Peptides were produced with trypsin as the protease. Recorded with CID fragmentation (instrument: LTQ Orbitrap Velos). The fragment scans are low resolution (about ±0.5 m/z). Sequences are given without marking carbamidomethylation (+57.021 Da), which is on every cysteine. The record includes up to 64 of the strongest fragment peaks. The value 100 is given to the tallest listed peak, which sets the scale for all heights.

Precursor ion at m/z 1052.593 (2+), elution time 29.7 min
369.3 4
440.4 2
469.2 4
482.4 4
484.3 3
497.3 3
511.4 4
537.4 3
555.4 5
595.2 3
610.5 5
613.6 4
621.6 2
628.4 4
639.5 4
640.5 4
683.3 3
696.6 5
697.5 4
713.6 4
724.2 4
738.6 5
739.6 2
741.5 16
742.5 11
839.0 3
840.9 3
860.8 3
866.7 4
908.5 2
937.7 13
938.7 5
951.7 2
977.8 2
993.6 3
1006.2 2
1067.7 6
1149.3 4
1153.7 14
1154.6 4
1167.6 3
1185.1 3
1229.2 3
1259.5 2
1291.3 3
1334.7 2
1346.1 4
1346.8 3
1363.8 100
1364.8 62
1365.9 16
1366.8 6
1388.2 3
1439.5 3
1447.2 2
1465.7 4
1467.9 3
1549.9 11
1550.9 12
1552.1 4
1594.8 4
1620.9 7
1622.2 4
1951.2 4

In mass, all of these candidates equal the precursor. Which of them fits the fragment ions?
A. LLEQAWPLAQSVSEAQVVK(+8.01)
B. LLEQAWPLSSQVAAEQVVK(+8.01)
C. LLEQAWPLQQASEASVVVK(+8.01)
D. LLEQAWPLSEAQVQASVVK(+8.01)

D, peptide LLEQAWPLSEAQVQASVVK(+8.01). Per candidate, the matched b and y ions number 8 for A, 9 for B, 11 for C and 18 for D.

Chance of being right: 99%
Ion assignments: 440.4 is y4 | 511.4 is y5 | 639.5 is y6 | 738.6 is y7 | 866.7 is y8 | 937.7 is y9 | 1153.7 is y11 | 1363.8 is y13 | 1549.9 is y14 | 1620.9 is y15 | 484.3 is b4 | 555.4 is b5 | 741.5 is b6 | 951.7 is b8 | 1167.6 is b10 | 1366.8 is b12 | 1465.7 is b13 | 621.6 is y6-H2O | 1346.8 is y13-NH3 | 537.4 is b5-H2O | 713.6 is a6 | 739.6 is y7 isotope | 938.7 is y9 isotope | 1154.6 is y11 isotope | 1364.8 is y13 isotope | 1550.9 is y14 isotope